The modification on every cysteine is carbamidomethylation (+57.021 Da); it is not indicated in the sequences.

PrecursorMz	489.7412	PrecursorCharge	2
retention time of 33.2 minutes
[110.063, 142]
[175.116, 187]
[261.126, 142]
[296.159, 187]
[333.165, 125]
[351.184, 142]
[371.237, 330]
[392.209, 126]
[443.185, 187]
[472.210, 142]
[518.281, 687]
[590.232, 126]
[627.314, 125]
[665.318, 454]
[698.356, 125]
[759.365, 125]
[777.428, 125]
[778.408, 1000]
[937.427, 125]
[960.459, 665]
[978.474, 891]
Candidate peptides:
  EALM(ox)M(ox)PVR: secure
PTMs: oxidation on M4 and oxidation on M5 | Chemical formula: C40H71N11O13S2 | Theoretical neutral mass: 977.4674 Da | Share of listed intensity explained: 50% | Cleavages seen: 5 of 7 | Source protein: Vacuolar protein-sorting-associated protein 4 (D915_001141, A0A4E0RIW6) | Position in protein: 348-355 | Organism: Fasciola hepatica | Precursor neutral mass: 977.468 Da | Order taken from the database: E1-A2, P6-V7
Peak annotations:
[110.063, 142] [unknown]
[175.116, 187] [y1]
[261.126, 142] [unknown]
[296.159, 187] [b3-H2O]
[333.165, 125] [y5++]
[351.184, 142] [unknown]
[371.237, 330] [y3]
[392.209, 126] [unknown]
[443.185, 187] [unknown]
[472.210, 142] [unknown]
[518.281, 687] [y4]
[590.232, 126] [b5-H2O]
[627.314, 125] [unknown]
[665.318, 454] [y5]
[698.356, 125] [unknown]
[759.365, 125] [unknown]
[777.428, 125] [unknown]
[778.408, 1000] [y6]
[937.427, 125] [unknown]
[960.459, 665] [unknown]
[978.474, 891] [unknown]

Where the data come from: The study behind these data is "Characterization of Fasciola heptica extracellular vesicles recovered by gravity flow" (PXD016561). The sample was sourced from Fasciola hepatica. Extracellular vesicles from 5 h adult worm excretory-secretory culture, concentrated by gravity flow dialysis (1000 kDa) and 0.2 µm filtered; in-solution trypsin digestion, C18 stage tip, nanoLC-ESI-MS/MS on Orbitrap Fusion, Mascot/Scaffold search. Recorded for this sample: material: extracellular vesicles from excretory-secretory products; time: adult stage, 5 h culture; extract: gravity flow dialysis isolation. Enzyme used for proteolysis: trypsin.